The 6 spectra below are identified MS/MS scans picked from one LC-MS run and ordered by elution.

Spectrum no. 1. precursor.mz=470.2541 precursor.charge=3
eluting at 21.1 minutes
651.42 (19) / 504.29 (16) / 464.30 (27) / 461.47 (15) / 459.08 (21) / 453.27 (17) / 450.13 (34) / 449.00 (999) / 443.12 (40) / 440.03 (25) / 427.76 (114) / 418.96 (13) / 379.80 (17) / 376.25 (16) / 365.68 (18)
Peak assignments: 443.12 -> y5 2+; 464.30 -> precursor-H2O 3+
Match: [TMT6plex]-M[Oxidation]M[Oxidation]PHFQK[TMT6plex], 90%
Taxon: Homo sapiens
Precursor neutral mass: 1407.740 Da

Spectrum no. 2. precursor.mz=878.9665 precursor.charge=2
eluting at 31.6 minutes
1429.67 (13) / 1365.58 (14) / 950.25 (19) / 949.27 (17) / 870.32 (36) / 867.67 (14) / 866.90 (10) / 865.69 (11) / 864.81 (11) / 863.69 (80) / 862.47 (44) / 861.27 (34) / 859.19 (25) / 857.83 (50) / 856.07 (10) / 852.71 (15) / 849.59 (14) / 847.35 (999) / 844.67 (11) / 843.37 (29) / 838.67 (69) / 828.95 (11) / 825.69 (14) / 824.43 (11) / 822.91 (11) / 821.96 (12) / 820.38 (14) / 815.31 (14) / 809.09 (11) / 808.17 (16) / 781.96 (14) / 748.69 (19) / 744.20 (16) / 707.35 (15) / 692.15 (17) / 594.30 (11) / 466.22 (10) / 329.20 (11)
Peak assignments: -
Match: [TMT6plex]-VHQILEGSNEVM[Oxidation]R, 90%
Taxon: Homo sapiens
Precursor neutral mass: 1755.918 Da

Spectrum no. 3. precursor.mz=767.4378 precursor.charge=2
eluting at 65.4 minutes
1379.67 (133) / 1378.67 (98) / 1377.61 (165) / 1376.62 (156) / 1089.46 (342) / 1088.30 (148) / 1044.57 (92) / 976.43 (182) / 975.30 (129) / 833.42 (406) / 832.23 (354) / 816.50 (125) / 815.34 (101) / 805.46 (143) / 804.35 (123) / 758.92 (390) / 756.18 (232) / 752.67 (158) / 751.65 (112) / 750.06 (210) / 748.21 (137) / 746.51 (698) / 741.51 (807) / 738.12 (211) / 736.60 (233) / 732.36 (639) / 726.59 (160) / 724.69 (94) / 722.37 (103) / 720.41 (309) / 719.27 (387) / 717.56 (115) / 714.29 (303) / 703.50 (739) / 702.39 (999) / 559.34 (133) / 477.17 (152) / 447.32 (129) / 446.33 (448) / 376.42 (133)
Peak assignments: 477.17 -> y2 +TK[TMT6plex]; 702.39 -> y4 +PQ; 815.34 -> y5 +I; 975.30 -> y6 +C[Carbamidomethyl]; 1088.30 -> y7 +I; 446.33 -> b2 +[TMT6plex]-TD; 559.34 -> b3 +I; 719.27 -> b4 +C[Carbamidomethyl]; 832.23 -> b5 +I; 804.35 -> a5; 447.32 -> b2 iso1
Match: [TMT6plex]-TDIC[Carbamidomethyl]IPQTK[TMT6plex], 99%
Taxon: Homo sapiens
Precursor neutral mass: 1532.861 Da

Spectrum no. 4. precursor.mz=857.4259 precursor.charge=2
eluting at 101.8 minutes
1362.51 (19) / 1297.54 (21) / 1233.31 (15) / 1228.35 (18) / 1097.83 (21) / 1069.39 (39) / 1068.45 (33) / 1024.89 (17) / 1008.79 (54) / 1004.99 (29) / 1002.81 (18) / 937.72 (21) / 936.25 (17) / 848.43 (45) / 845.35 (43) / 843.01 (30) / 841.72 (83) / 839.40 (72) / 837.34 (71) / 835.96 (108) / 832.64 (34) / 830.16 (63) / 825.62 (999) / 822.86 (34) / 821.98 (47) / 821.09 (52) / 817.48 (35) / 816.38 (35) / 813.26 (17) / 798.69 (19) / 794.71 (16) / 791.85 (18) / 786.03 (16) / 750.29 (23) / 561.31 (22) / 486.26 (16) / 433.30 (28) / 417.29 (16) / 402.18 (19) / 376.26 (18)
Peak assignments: 417.29 -> y3 +ELR; 750.29 -> y6 +M[Oxidation]AD; 817.48 -> b6; 1297.54 -> b10; 848.43 -> precursor-H2O 2+
Match: [TMT6plex]-ANAPSFFM[Oxidation]ADELR, 90%
Taxon: Homo sapiens
Precursor neutral mass: 1712.837 Da

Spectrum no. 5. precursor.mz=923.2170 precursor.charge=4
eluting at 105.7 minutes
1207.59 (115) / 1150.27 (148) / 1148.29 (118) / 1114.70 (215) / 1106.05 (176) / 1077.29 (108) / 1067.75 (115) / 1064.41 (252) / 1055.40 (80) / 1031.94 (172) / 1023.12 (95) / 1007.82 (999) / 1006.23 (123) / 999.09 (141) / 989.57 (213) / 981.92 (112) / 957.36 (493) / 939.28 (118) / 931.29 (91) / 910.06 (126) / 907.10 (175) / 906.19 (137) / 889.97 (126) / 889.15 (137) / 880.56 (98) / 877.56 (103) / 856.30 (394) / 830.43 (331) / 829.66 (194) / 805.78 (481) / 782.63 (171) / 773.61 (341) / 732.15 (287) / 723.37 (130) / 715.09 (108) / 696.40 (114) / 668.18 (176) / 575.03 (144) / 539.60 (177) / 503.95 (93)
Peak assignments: 856.30 -> y10 2+; 957.36 -> y12 2+ +TT; 1007.82 -> y13 2+ +T; 1064.41 -> y14 2+ +L; 1150.27 -> y16 2+ +AT; 1207.59 -> y17 2+ +D; 877.56 -> b6; 782.63 -> b13 2+; 773.61 -> b13-H2O 2+; 880.56 -> b15-H2O 2+; 732.15 -> y8 2+ or b12 2+; 805.78 -> y17 3+ or y9 2+; 1114.70 -> y15 2+ or b19 2+
Match: [TMT6plex]-EFGDQAEAAQDATLTTTTFQNEDEK[TMT6plex]NK[TMT6plex], 99%
Taxon: Homo sapiens
Precursor neutral mass: 3688.839 Da

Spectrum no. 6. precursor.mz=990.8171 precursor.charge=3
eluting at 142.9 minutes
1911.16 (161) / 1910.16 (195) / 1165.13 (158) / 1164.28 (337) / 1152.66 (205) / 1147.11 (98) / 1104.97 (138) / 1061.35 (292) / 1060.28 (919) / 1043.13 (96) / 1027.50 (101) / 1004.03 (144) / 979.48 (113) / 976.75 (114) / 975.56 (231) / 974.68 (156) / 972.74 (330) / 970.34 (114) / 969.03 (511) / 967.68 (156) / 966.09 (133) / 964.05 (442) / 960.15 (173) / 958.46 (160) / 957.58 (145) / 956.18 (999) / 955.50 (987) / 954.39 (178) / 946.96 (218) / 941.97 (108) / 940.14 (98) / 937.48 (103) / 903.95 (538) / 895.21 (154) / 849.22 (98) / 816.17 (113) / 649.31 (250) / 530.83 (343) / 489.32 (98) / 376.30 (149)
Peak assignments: 376.30 -> y1 +K[TMT6plex]; 489.32 -> y2 +I; 649.31 -> y3 +C[Carbamidomethyl]; 849.22 -> y5 +SL; 1060.28 -> y7 +PN; 530.83 -> y7 2+; 903.95 -> y13 2+; 1027.50 -> y15 2+ +SC[Carbamidomethyl]; 1164.28 -> b8; 956.18 -> b14 2+; 1104.97 -> b17 2+ +PNS; 946.96 -> b14-H2O 2+; 1152.66 -> b18-H2O 2+; 1061.35 -> y7 iso1; 1165.13 -> b8 iso1
Match: [TMT6plex]-LC[Carbamidomethyl]LAETSC[Carbamidomethyl]PQEDNYPNSLC[Carbamidomethyl]IK[TMT6plex], 90%
Taxon: Homo sapiens
Precursor neutral mass: 2969.429 Da

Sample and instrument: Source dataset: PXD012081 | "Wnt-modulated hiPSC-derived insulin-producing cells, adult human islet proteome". This one is from Homo sapiens. The study tests whether modulating Wnt signalling (WNT3A, WNT4, WNT5A, WNT5B, WNT5A plus WNT5B, or the tankyrase inhibitor G007-LK) helps hiPSC-derived stage 7 insulin-producing cells mature toward adult human islets. Cells from three hiPSC lines at stages S6, S7 day 7, S7 day 14 and Wnt-modulated S7 cells, together with pooled adult human islets, were compared by TMT 11-plex global proteomics. Each LC-MS run is one basic-pH fraction of a multiplexed pool, so each run holds all conditions. Conditions of this sample: run type: fraction series; material: hiPSC-derived pancreatic endocrine cells and adult pancreatic islets (mixed in TMT pool); extract: basic pH reversed-phase peptide fraction. Proteins were proteolysed with trypsin. Spectra from Orbitrap Fusion, fragmentation method CID. MS2 resolution: low (0.5 m/z tolerance).